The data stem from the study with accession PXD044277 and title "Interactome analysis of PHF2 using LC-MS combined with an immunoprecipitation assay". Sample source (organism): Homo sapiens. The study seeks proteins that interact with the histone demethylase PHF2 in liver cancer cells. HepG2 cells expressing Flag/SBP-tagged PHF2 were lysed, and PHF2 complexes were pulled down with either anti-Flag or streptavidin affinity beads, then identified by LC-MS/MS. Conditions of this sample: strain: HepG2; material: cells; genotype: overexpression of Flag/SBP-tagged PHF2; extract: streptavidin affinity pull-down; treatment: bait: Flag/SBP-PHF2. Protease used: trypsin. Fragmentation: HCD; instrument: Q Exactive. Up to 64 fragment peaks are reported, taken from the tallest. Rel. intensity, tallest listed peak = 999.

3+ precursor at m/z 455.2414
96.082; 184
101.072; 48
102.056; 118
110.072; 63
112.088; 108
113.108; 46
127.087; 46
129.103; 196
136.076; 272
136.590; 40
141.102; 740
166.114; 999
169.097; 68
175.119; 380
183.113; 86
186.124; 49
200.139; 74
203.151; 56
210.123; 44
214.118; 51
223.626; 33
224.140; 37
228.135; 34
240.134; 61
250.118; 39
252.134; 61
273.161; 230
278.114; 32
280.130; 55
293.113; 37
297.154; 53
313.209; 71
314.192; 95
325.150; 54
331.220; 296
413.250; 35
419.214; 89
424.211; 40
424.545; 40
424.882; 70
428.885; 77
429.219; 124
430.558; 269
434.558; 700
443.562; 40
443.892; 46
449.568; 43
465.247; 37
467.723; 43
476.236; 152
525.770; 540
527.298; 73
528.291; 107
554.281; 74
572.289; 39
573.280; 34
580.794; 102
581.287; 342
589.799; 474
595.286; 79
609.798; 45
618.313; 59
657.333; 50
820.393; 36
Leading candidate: K(+57.02)QVNYEVDRR [moderate]; (+57.02)-KQVNYEVDRR [very weak]
Positional isomers that this scan does not fully resolve.
Protein's organism: Homo sapiens; Precursor neutral mass: 1362.702 Da
Peak assignments under the best match:
96.082; 184 ?
101.072; 48 imm. Q
102.056; 118 imm. E
110.072; 63 ?
112.088; 108 imm. R-NH3
113.108; 46 ?
127.087; 46 ?
129.103; 196 ?
136.076; 272 imm. Y
136.590; 40 ?
141.102; 740 ?
166.114; 999 y2++
169.097; 68 ?
175.119; 380 y1
183.113; 86 ?
186.124; 49 internal VN-CO
200.139; 74 internal QV-CO
203.151; 56 ?
210.123; 44 ?
214.118; 51 internal VN
223.626; 33 y3++
224.140; 37 ?
228.135; 34 internal QV
240.134; 61 ?
250.118; 39 internal NY-CO
252.134; 61 ?
273.161; 230 y4++
278.114; 32 internal NY
280.130; 55 ?
293.113; 37 internal YE
297.154; 53 b2-NH3
313.209; 71 y2-H2O
314.192; 95 y2-NH3
325.150; 54 ?
331.220; 296 y2
413.250; 35 b3
419.214; 89 y6++
424.211; 40 ?
424.545; 40 ?
424.882; 70 ?
428.885; 77 ?
429.219; 124 y3-NH3
430.558; 269 ?
434.558; 700 ?
443.562; 40 ?
443.892; 46 ?
449.568; 43 prec-NH3+++
465.247; 37 ?
467.723; 43 y7-NH3++
476.236; 152 y7++
525.770; 540 y8++
527.298; 73 b4
528.291; 107 y4-NH3
554.281; 74 ?
572.289; 39 ?
573.280; 34 ?
580.794; 102 y9-H2O++
581.287; 342 y9-NH3++
589.799; 474 y9++
595.286; 79 ?
609.798; 45 ?
618.313; 59 ?
657.333; 50 y5-NH3
820.393; 36 y6-NH3